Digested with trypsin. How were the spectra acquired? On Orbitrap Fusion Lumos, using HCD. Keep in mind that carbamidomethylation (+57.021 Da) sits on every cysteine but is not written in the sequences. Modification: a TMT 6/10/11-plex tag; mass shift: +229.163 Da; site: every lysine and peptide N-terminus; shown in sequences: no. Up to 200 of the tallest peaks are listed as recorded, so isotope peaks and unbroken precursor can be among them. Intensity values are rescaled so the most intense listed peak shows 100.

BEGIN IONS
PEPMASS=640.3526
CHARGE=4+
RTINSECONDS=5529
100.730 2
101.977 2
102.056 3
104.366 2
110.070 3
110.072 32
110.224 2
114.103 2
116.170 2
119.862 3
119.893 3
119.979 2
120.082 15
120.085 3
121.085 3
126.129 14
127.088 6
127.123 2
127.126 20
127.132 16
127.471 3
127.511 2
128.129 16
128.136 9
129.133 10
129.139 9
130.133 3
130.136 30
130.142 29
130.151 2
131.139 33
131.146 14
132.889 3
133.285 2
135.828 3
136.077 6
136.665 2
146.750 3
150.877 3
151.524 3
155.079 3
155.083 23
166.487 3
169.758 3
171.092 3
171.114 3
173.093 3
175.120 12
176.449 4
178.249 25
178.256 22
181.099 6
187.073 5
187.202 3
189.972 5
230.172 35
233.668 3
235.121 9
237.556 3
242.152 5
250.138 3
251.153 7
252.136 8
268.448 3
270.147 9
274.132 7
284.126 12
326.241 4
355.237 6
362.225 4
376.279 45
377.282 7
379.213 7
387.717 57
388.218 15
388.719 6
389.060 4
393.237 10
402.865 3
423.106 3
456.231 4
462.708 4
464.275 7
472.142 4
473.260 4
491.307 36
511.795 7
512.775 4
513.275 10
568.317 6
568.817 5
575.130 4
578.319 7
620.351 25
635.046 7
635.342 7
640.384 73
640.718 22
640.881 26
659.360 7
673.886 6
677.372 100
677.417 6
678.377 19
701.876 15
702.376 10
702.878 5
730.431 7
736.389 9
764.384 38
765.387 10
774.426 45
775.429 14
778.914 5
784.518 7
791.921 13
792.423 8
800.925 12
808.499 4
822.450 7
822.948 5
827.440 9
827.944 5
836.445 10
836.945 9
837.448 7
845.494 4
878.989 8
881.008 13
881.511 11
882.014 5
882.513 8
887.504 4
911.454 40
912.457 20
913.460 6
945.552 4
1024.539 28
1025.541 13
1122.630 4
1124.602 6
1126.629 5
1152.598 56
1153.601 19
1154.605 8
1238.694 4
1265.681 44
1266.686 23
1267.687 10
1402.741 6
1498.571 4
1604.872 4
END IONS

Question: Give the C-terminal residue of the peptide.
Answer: K, lysine.

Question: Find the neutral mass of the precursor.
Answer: Using (m/z − 1.00728) × 4, the mass is 2557.381 Da.

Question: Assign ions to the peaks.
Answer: y1 +K 376.28 | y2 +D 491.31 | y3 +E 620.35 | y4 +G 677.37 | y5 +P 774.43 | y5^2+ 387.72 | y6 +I 887.50 | b1 +Y 393.24 | b2 +A 464.28 | b3 +N 578.32 | b4 +G 635.34 | b5 +E 764.38 | b6 +F 911.45 | b7 +I 1024.54 | b8 +Q 1152.60 | b9 +I 1265.68 | b10 +H 1402.74 | b10^2+ 701.88 | b12^2+ +PT 800.93 | b13^2+ +A 836.45 | y4-18 659.36 | b12-18^2+ 791.92 | b13-18^2+ 827.44 | a5 736.39 | a8 1124.60 | internal-PG-28 127.09 | internal-PG 155.08 | internal-TA 173.09 | internal-GE 187.07 | internal-HP 235.12 | internal-IQ 242.15 | internal-IH 251.15 | internal-PTA-18 252.14 | internal-PTA 270.15 | internal-PGE 284.13 | internal-IQI 355.24 | internal-QIH 379.21 | imm(E) 102.06 | imm(H) 110.07 | imm(F) 120.08 | imm(Y) 136.08 | intact tag 230.17 | tag reporter 126.13 | tag reporter 127.12 | tag reporter 127.13 | tag reporter 127.13 | tag reporter 128.13 | tag reporter 128.14 | tag reporter 129.13 | tag reporter 129.14 | tag reporter 130.13 | tag reporter 130.14 | tag reporter 130.14 | tag reporter 131.14 | tag reporter 131.15 | imm(F) M+1 121.09 | y1 M+1 377.28 | y5^2+ M+1 388.22 | y5^2+ M+2 388.72 | y4 M+1 678.38 | b10^2+ M+1 702.38 | b10^2+ M+2 702.88 | b5 M+1 765.39 | y5 M+1 775.43 | b12-18^2+ M+1 792.42 | b13-18^2+ M+1 827.94 | b13^2+ M+1 836.95 | b13^2+ M+2 837.45 | b6 M+1 912.46 | b6 M+2 913.46 | b7 M+1 1025.54 | b8 M+1 1153.60 | b8 M+2 1154.61 | b9 M+1 1266.69 | b9 M+2 1267.69

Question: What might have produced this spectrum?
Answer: YANGEFIQIHPTAIPGEDK (confidence 99%)

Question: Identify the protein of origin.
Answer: succinate dehydrogenase (Dhaf_0744, B8FW22), residues 224 to 242.

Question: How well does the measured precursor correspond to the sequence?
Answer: The error is +9.0 ppm relative to the theoretical m/z of 640.3468.